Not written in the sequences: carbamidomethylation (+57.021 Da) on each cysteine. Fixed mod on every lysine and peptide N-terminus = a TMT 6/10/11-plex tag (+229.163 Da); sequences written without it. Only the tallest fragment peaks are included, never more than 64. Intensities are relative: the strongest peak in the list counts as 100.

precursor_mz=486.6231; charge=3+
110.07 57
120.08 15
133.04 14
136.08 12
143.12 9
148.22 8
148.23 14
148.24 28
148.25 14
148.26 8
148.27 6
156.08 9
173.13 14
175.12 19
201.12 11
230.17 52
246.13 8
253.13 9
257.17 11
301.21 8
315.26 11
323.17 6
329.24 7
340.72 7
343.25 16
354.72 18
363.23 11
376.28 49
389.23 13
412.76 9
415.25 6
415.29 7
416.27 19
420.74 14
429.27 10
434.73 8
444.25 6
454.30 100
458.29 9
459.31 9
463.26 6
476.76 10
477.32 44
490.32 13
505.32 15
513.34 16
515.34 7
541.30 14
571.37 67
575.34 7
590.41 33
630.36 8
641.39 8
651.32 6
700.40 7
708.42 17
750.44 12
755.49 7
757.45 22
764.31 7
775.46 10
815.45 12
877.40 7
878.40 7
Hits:
1. ILDHCLTK	almost certain
Molecular formula: C59[13C]8H114N14[15N]2O17S | Calculated monoisotopic mass: 1456.8478 Da | Explained intensity: 40% | Backbone bonds with an ion: 6 of 7 | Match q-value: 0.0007 | Species: Felis catus | Measured neutral mass: 1456.847 Da | Order taken from the database: L2-D3
Fragment ions: y1 (376.28) | y2 (477.32) | y3 (590.41) | y4 (750.44) | y5 2+ (444.25) | b1 (343.25) | b3 (571.37) | b4 (708.42) | b4 2+ (354.72) | b5 2+ (434.73) | y2-H2O (459.31) | a1 (315.26) | imm. H (110.07) | imm. C(cam) (133.04) | tag ion (230.17)

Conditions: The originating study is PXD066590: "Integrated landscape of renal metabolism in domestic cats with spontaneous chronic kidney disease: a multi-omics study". The sample under study is from Felis catus. Sample conditions: material: kidney medulla. Proteolysis was carried out with trypsin. Instrument of acquisition: Orbitrap Fusion Lumos.